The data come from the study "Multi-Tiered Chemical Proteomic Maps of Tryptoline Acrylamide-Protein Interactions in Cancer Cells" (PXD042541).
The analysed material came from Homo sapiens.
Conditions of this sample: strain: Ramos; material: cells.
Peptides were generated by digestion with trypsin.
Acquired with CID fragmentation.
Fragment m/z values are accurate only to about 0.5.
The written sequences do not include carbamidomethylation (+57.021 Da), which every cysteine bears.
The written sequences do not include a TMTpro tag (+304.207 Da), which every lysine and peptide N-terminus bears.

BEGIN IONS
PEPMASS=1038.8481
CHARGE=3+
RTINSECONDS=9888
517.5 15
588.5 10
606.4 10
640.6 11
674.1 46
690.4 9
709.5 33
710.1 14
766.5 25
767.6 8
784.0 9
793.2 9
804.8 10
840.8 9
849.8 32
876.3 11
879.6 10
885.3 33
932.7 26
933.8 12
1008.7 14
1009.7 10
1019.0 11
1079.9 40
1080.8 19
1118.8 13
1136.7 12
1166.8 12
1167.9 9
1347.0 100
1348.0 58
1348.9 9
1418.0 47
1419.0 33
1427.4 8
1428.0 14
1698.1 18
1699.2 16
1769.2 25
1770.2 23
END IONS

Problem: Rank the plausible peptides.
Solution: LVATDGAFSMDGDIAPLQEICCLASR
How sure: high, 99%

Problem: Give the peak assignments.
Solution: y11 = 1347.0; y11 M+1 = 1348.0; y12 = 1418.0; y11 2+ = 674.1; b8 = 1079.9; b15 2+ = 885.3; y12 M+1 = 1419.0; y12 2+ = 709.5; b14 2+ = 849.8; b7 = 932.7; b15 = 1769.2; y6 = 766.5; b15 M+1 = 1770.2; b8 M+1 = 1080.8; b14 = 1698.1; b14 M+1 = 1699.2; b2 = 517.5; y8 = 1008.7; b19 2+ or y20-H2O 2+ = 1118.8; y9 = 1136.7; b9 = 1166.8; b15-H2O 2+ = 876.3; y7 = 879.6; y5-H2O or b3 = 588.5; y5 = 606.4; b5 = 804.8; y8 M+1 = 1009.7; b14-H2O 2+ = 840.8; b9 M+1 = 1167.9; b13 2+ = 793.2; b24 2+ = 1427.4; y6 M+1 = 767.6

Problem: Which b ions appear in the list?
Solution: b2, b5, b7, b8, b9, b13, b14, b15 and b24.

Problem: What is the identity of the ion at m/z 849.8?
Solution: m/z: 849.8 | Ion: b14 2+ | Description: the first 14 residues (LVATDGAFSMDGDI), charge 2+

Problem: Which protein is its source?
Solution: 2-amino-3-ketobutyrate coenzyme A ligase, mitochondrial (GCAT, O75600), residues 198 to 223.